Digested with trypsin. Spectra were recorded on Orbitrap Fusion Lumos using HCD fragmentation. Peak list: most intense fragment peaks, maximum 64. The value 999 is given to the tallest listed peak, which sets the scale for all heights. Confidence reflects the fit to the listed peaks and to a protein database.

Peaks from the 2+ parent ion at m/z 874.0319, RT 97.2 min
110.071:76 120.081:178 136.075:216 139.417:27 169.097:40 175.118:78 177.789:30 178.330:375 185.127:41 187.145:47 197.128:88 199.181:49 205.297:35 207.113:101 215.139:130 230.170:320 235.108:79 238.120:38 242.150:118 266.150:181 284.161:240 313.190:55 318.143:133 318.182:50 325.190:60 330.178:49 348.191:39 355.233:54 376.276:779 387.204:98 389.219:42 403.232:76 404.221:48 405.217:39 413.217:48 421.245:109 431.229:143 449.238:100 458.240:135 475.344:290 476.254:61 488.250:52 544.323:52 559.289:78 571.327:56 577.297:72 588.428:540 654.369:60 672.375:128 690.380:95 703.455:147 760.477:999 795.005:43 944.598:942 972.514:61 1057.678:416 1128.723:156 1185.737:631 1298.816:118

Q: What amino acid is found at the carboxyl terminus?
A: K (lysine).

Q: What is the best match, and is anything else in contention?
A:
* LTSFIGAIAIGDLVK[TMT6plex] [almost certain]

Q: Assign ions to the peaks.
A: imm F = 120.081, AI internal = 185.127, a2 = 187.145, b2-18 = 197.128, SF-28 internal = 207.113, b2 = 215.139, whole tag = 230.170, SF internal = 235.108, IGA internal = 242.150, b3-18 = 284.161, GAIA internal = 313.190, FIG internal = 318.182, SFI-18 internal = 330.178, SFI internal = 348.191, IGAI internal = 355.233, y1 = 376.276, FIGA internal = 389.219, a4 = 421.245, b4-18 = 431.229, b4 = 449.238, y2 = 475.344, y3 = 588.428, b7-18 = 672.375, b7 = 690.380, y4 = 703.455, y5 = 760.477, y7 = 944.598, y8 = 1057.678, y9 = 1128.723, y10 = 1185.737, y11 = 1298.816

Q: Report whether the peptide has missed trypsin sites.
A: The peptide contains none.